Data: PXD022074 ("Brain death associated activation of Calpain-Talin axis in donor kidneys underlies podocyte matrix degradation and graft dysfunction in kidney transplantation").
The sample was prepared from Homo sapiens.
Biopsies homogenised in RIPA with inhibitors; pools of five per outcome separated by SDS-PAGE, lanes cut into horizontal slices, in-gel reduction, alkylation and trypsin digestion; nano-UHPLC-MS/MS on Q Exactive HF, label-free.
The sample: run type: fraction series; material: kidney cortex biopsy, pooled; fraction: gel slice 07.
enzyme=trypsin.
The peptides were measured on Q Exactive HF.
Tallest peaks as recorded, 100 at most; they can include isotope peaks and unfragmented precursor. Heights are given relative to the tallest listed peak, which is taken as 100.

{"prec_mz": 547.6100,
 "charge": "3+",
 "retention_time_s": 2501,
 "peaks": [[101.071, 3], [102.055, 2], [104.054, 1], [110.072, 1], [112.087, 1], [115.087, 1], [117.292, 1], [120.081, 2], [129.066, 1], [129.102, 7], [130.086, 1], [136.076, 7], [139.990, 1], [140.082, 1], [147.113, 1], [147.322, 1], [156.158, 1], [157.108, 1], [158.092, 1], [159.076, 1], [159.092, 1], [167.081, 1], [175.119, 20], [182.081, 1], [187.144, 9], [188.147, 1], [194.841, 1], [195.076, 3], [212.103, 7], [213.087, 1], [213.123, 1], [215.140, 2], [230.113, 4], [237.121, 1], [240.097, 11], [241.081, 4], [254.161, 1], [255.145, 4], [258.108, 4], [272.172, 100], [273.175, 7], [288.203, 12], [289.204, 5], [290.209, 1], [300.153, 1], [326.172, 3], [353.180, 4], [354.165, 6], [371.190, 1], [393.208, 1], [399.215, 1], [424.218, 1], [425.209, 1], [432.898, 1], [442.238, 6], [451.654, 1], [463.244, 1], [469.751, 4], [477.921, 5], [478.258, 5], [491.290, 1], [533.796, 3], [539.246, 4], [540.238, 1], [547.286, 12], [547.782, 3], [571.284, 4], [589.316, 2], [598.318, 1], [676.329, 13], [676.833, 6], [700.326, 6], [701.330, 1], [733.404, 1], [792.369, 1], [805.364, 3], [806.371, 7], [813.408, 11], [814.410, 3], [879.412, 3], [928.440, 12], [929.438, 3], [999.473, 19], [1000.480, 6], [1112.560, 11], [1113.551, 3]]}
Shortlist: {"QEIADIEEGRIDPR": "high"}
Modified residues: none; Elemental formula: C68H113N21O26; Calculated monoisotopic mass: 1639.8166 Da; Share of listed intensity explained: 56%; Protein's organism: Homo sapiens; Order taken from the database: Q1-E2, D5-E8, G9-R10, I11-D12
Peak labels: a1 (101.071); immonium E (102.055); immonium R-NH3 (112.087); y1-H2O (157.108); y1-NH3 (158.092); y1 (175.119); internal-DP (213.087); a2 (230.113); b2-H2O (240.097); b2-NH3 (241.081); y2-H2O (254.161); y2-NH3 (255.145); b2 (258.108); y2 (272.172); y2 M+1 (273.175); internal-IDP (326.172); b3-H2O (353.180); b3-NH3 (354.165); b3 (371.190); b4-H2O (424.218); b4-NH3 (425.209); b4 (442.238); y9-H2O++ (533.796); b5-H2O (539.246); b5-NH3 (540.238); b10++ (571.284); b12-H2O++ (676.329); b12-H2O++ M+1 (676.833); b8 (928.440); b8 M+1 (929.438)